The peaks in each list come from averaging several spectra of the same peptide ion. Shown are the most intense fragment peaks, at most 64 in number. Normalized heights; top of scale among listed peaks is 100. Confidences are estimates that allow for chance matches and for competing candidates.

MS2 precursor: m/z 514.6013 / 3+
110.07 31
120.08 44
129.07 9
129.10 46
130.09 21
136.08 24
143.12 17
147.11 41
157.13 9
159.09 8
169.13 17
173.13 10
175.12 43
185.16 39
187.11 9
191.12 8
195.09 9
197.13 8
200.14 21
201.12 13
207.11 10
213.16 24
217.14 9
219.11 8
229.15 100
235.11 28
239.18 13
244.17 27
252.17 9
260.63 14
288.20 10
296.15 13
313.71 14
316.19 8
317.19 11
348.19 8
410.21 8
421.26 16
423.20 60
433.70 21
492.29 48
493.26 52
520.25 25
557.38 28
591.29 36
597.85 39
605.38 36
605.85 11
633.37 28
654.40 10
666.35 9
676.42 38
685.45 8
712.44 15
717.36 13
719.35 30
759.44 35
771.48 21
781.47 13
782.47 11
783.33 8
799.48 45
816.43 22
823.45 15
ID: HGLDPAQM[Oxidation]ALAFVR 99%
Mods: oxidation on M8
Explained intensity: 39%
Cleavages seen: 10 of 13
Fragment assignments: [(423.20, "b4"), (493.26, "parent-64^3"), (492.29, "y4"), (120.08, "imm F"), (175.12, "y1"), (676.42, "y6"), (605.38, "y5"), (591.29, "b6"), (759.44, "y7-64"), (110.07, "imm H"), (719.35, "b7"), (520.25, "b5"), (433.70, "b8^2"), (421.26, "y3"), (823.45, "y7"), (260.63, "b5^2"), (296.15, "b6^2"), (195.09, "b2")]

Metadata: Species sampled: Escherichia coli. The spectra were recorded with HCD fragmentation.